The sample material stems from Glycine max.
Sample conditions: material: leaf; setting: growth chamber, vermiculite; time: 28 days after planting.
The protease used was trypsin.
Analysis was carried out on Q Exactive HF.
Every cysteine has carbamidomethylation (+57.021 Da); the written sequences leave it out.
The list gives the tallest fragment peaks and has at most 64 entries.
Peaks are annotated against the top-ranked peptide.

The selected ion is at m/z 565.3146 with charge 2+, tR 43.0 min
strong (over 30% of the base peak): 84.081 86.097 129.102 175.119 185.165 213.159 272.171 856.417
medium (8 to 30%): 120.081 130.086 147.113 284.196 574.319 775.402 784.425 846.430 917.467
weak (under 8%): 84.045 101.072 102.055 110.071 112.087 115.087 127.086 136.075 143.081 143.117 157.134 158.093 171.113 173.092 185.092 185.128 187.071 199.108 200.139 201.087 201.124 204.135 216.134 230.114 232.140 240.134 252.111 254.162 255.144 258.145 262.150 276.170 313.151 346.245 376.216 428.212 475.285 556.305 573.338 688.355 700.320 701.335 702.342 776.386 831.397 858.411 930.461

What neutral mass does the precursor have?
Applying (m/z − 1.00728) × 2 yields 1128.615 Da.

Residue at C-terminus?
It is lysine (K).

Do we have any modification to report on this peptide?
No modification to report.

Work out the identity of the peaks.
147.11: y1 +K, 376.22: y3 +TQ, 574.32: y5 +PT, 688.36: y6 +N, 846.43: y8 +AS, 917.47: y9 +A, 213.16: b2 +VL, 284.20: b3 +A, 556.31: b6 +ASN, 129.10: y1-H2O, 130.09: y1-NH3, 258.15: y2-NH3, 185.17: a2, 230.11: internal AAS, 313.15: internal NPT, 428.21: internal PTTQ, 84.05: imm Q-NH3, 84.08: imm K-NH3, 86.10: imm L/I, 101.07: imm Q

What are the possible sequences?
{"VLAASNPTTQK": "99%"}